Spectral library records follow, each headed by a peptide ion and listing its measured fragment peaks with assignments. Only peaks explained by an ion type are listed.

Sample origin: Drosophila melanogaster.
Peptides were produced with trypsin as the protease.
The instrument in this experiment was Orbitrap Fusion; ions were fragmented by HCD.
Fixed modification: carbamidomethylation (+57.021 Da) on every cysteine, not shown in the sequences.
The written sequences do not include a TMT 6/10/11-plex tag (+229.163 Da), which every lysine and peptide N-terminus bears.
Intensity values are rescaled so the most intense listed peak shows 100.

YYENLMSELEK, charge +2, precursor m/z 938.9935
136.075; 14 = immonium Y / 226.082; 3 = internal EN-H2O / 230.170; 100 = intact tag / 244.092; 2 = internal EN /
293.113; 5 = internal YE / 365.238; 19 = a1 / 372.176; 2 = internal ELE / 376.275; 35 = y1 /
393.233; 34 = b1 / 407.156; 3 = internal YEN / 505.318; 16 = y2 / 528.303; 8 = a2 /
556.295; 15 = b2 / 618.401; 17 = y3 / 657.344; 9 = a3 / 685.338; 26 = b3 /
747.444; 6 = y4 / 771.388; 8 = a4 / 799.382; 35 = b4 / 834.477; 21 = y5 /
884.468; 11 = a5 / 912.466; 24 = b5 / 929.986; 5 = parent-H2O++ / 965.517; 15 = y6 /
1043.505; 15 = b6 / 1078.602; 7 = y7 / 1112.527; 5 = b7-H2O / 1130.541; 7 = b7 /
1192.641; 10 = y8 / 1231.580; 2 = a8 / 1241.569; 3 = b8-H2O / 1259.577; 13 = b8 /
1321.681; 5 = y9 / 1372.665; 6 = b9 / 1484.752; 8 = y10 / 1501.703; 7 = b10
Reliability: 0.99

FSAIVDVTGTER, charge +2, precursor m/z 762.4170
112.087; 7 = immonium R-NH3 / 120.080; 8 = immonium F / 158.092; 11 = y1-NH3 / 159.076; 8 = internal SA /
175.119; 66 = y1 / 203.102; 4 = internal TE-CO / 215.102; 6 = internal VD / 230.169; 100 = intact tag /
231.097; 4 = internal TE / 272.159; 9 = internal SAI / 287.134; 9 = y2-NH3 / 304.161; 6 = y2 /
349.243; 28 = a1 / 377.238; 32 = b1 / 388.181; 6 = y3-NH3 / 436.277; 9 = a2 /
445.202; 7 = y4-NH3 / 462.229; 6 = y4 / 464.270; 27 = b2 / 507.312; 12 = a3 /
535.307; 43 = b3 / 546.249; 7 = y5-NH3 / 563.276; 10 = y5 / 620.396; 10 = a4 /
644.333; 4 = y6-H2O / 648.391; 50 = b4 / 662.345; 85 = y6 / 747.459; 16 = b5 /
753.411; 10 = parent-H2O++ / 777.372; 14 = y7 / 862.486; 87 = b6 / 876.439; 13 = y8 /
961.553; 11 = b7 / 989.522; 12 = y9 / 1060.562; 12 = y10 / 1147.592; 35 = y11
Reliability: 0.99